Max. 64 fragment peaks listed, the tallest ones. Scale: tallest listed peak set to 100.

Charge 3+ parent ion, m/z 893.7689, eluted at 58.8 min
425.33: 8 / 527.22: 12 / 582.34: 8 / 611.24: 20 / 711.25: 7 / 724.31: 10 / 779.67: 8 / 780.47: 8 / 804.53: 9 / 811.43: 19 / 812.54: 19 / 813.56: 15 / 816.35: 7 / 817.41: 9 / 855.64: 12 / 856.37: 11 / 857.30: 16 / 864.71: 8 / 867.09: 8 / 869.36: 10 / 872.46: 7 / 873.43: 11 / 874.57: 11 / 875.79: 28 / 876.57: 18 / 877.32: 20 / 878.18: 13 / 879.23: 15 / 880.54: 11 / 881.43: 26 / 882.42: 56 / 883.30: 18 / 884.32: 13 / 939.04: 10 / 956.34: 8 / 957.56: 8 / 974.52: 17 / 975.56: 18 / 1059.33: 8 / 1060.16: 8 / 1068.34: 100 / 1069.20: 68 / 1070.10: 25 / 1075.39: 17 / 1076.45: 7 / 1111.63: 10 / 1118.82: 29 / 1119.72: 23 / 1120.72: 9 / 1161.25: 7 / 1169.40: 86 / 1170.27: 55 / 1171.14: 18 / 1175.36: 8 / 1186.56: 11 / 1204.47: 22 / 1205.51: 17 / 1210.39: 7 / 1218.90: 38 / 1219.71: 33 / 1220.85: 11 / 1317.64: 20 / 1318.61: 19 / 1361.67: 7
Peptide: DQVTTPQVVNHVNSNNQAQQMAQK 90%
PTMs: none; Chemical formula: C109H179N37O40S; Calculated monoisotopic mass: 2678.2831 Da; Error: +0.7 ppm; Cleavages seen: 10 of 23; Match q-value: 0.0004
Interpreted peaks:
| m/z | ion |
|---|---|
| 804.53 | y7 |
| 1361.67 | y12 |
| 856.37 | y15++ |
| 1068.34 | y19++ |
| 1118.82 | y20++ |
| 1169.40 | y21++ |
| 779.67 | y21+++ |
| 1218.90 | y22++ |
| 869.36 | b8 |
| 817.41 | b15++ |
| 874.57 | b16++ |
| 527.22 | b5-H2O |

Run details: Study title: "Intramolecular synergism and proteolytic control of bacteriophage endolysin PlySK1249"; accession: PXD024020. Species listed for the study: Streptococcus agalactiae FSL S3-026 and Streptococcus dysgalactiae subsp. equisimilis SK1249. Peptides were produced with trypsin as the protease. MS2 resolution: low (0.5 m/z tolerance).